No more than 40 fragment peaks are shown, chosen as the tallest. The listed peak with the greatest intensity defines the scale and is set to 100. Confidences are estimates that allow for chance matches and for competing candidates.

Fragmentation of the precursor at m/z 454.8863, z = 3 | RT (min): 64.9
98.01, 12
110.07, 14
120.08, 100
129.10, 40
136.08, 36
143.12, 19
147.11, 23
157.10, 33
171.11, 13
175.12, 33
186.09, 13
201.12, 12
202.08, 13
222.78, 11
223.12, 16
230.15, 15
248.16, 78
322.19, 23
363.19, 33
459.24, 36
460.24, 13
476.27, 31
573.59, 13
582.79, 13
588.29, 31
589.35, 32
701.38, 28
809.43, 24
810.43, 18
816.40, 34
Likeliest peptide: VANDFDLEHFR
Match confidence: 99%
Other candidates: none found
Formula: C61H87N17O19; Share of listed intensity explained: 42%; Bond coverage: 7 of 10; Taxon: Streptococcus pneumoniae; Observed mass: 1361.637 Da; Residues the ladder does not order: V1-A2, N3-F5
Peak identities: {"110.07": "imm(H)", "120.08": "imm(F)", "143.12": "a2+", "171.11": "b2+", "175.12": "y1+", "186.09": "int(AN)", "322.19": "y2+", "459.24": "y3+", "588.29": "y4+", "701.38": "y5+", "816.40": "y6+"}

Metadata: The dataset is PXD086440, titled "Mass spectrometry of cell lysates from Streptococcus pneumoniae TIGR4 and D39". Species listed for the study: Streptococcus pneumoniae TIGR4 and Streptococcus pneumoniae D39. Sample conditions: strain: TIGR4; genotype: wild type; material: cell lysate; extract: size-exclusion fractions 4-5, >10 kDa, SDS-PAGE band. The sample was digested using trypsin. The peptides were measured on Q Exactive HF.